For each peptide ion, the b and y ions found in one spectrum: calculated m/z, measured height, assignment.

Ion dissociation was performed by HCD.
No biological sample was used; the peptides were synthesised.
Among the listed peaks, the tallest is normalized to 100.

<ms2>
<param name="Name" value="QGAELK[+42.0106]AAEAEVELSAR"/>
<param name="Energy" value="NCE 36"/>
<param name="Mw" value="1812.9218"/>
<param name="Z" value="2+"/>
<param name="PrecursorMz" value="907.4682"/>
<mz_values>175.119 186.087 246.156 257.124 333.188 386.167 446.272 499.251 575.315 674.383 803.426 874.463 1003.505 1074.543 1145.580 1315.685 1428.769 1557.812</mz_values>
<intensity_values>18 6 3 14 5 6 15 4 6 22 6 37 27 64 100 56 20 6</intensity_values>
<assignment>"y1" "b2" "y2" "b3" "y3" "b4" "y4" "b5" "y5" "y6" "y7" "y8" "y9" "y10" "y11" "y12" "y13" "y14"</assignment>
</ms2>

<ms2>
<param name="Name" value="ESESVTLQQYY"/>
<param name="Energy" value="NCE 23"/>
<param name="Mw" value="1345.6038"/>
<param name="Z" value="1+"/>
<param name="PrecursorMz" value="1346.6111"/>
<mz_values>345.145 346.124 433.157 473.203 532.225 601.262 633.273 714.346 746.357 815.393 874.415 914.462 1001.494 1002.474 1130.536 1165.537</mz_values>
<intensity_values>8 2 2 14 11 73 17 31 32 56 56 9 13 95 12 100</intensity_values>
<assignment>"y2" "b3" "b4" "y3" "b5" "y4" "b6" "y5" "b7" "y6" "b8" "y7" "y8" "b9" "y9" "b10"</assignment>
</ms2>

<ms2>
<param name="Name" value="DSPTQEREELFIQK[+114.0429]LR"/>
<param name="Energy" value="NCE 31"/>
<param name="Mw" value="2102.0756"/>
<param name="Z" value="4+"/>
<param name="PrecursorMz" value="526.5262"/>
<mz_values>175.119 203.066 288.203 329.703 386.245 459.780 530.341 536.731 593.273 601.995 634.346 658.399 723.415 771.484 787.936 851.965 902.489 918.552 1185.538</mz_values>
<intensity_values>12 34 31 7 14 6 62 3 7 4 78 100 3 33 7 30 35 11 5</intensity_values>
<assignment>"y1" "b2" "y2" "y4^2" "y5^2" "y6^2" "y3" "b9^2" "b10^2" "y13^3" "y14^3" "y4" "y10^2" "y5" "y11^2" "y12^2" "y13^2" "y6" "b10"</assignment>
</ms2>

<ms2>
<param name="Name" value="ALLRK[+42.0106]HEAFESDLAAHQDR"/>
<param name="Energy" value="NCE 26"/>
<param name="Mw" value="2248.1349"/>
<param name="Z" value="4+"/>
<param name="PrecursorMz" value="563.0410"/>
<mz_values>175.119 185.128 278.135 290.146 313.654 349.172 381.243 405.714 418.204 445.764 463.228 481.283 506.744 541.954 554.817 555.263 571.265 611.320 619.338 626.300 644.799 651.317 662.854 680.318 689.012 692.348 697.338 720.367 744.839 761.478 776.910 812.428 847.947 1012.481</mz_values>
<intensity_values>14 9 26 3 18 9 28 40 22 55 3 35 15 2 19 36 18 8 15 32 37 8 7 34 24 15 18 100 16 14 34 19 9 4</intensity_values>
<assignment>"y1" "b2" "y4^2" "y2" "y5^2" "y6^2" "b6^2" "y7^2" "y3" "b7^2" "y8^2" "b8^2" "y9^2" "b14^3" "b9^2" "y4" "y10^2" "b16^3" "b10^2" "y5" "y11^2" "y16^3" "b11^2" "y12^2" "y17^3" "b18^3" "y6" "b12^2" "y13^2" "b6" "b13^2" "b14^2" "b15^2" "y9"</assignment>
</ms2>

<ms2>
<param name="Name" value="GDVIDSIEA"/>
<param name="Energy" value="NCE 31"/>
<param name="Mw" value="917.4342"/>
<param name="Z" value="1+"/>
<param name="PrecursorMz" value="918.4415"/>
<mz_values>173.056 219.098 272.124 332.182 385.208 419.214 500.235 534.241 587.267 647.325 700.351 829.394</mz_values>
<intensity_values>2 11 100 4 31 2 14 1 36 1 7 2</intensity_values>
<assignment>"b2" "y2" "b3" "y3" "b4" "y4" "b5" "y5" "b6" "y6" "b7" "b8"</assignment>
</ms2>

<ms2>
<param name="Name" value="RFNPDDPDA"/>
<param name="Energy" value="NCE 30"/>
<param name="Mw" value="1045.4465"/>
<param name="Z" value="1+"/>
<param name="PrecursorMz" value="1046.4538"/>
<mz_values>418.220 629.241 630.299 745.326 957.406</mz_values>
<intensity_values>3 2 18 100 10</intensity_values>
<assignment>"b3" "y6" "b5" "b6" "b8"</assignment>
</ms2>

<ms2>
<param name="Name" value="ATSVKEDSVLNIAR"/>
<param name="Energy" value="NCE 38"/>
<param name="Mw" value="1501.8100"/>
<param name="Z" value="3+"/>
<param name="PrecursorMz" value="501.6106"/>
<mz_values>173.092 175.119 246.156 260.124 359.193 359.240 444.251 473.283 487.287 572.820 586.367 616.330 685.436 731.357 772.468 818.389 887.495 917.457 1016.537 1144.632</mz_values>
<intensity_values>13 35 24 3 3 27 3 100 3 9 86 6 5 6 13 16 18 6 24 7</intensity_values>
<assignment>"b2" "y1" "y2" "b3" "b4" "y3" "y8^2" "y4" "b5" "y10^2" "y5" "b6" "y6" "b7" "y7" "b8" "y8" "b9" "y9" "y10"</assignment>
</ms2>

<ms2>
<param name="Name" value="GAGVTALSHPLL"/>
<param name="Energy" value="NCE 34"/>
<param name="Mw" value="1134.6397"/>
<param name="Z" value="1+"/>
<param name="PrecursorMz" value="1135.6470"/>
<mz_values>186.087 245.186 285.156 342.239 386.203 457.241 479.298 566.330 570.325 657.357 794.416 851.499 891.468</mz_values>
<intensity_values>14 13 47 96 20 44 50 38 32 20 100 13 16</intensity_values>
<assignment>"b3" "y2" "b4" "y3" "b5" "b6" "y4" "y5" "b7" "b8" "b9" "y8" "b10"</assignment>
</ms2>

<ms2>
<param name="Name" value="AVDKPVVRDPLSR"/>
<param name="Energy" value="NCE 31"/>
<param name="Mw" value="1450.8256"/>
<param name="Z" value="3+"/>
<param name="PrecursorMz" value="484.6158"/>
<mz_values>171.113 175.119 286.140 421.746 471.280 472.288 490.780 511.287 519.806 583.854 587.315 641.367 690.902</mz_values>
<intensity_values>13 4 3 2 3 48 7 6 89 47 2 100 5</intensity_values>
<assignment>"b2" "y1" "b3" "y7^2" "y8^2" "y4" "b9^2" "b5" "y9^2" "y10^2" "y5" "y11^2" "y12^2"</assignment>
</ms2>